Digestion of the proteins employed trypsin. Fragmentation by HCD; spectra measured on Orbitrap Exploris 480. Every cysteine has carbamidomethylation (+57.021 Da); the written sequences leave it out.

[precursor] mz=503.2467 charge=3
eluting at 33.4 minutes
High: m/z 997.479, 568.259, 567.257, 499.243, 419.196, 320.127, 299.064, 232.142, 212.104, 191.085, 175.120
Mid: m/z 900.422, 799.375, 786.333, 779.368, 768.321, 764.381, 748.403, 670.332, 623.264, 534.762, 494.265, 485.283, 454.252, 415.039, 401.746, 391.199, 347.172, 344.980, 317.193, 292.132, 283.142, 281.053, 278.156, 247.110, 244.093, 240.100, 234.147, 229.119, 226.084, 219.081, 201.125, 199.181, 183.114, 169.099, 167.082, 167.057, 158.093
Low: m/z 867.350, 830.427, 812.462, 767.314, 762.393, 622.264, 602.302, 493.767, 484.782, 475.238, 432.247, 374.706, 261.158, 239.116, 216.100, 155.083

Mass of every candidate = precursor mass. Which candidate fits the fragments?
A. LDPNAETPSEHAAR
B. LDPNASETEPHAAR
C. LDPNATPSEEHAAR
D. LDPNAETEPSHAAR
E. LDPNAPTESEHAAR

Candidate E, LDPNAPTESEHAAR.

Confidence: 99%
Peak annotations:
175.12	y1
317.19	y3
454.25	y4
670.33	y6
799.38	y7
900.42	y8
997.48	y9
499.24	y9^2
534.76	y10^2
229.12	b2
158.09	y1-17
201.13	a2
283.14	int(PNA)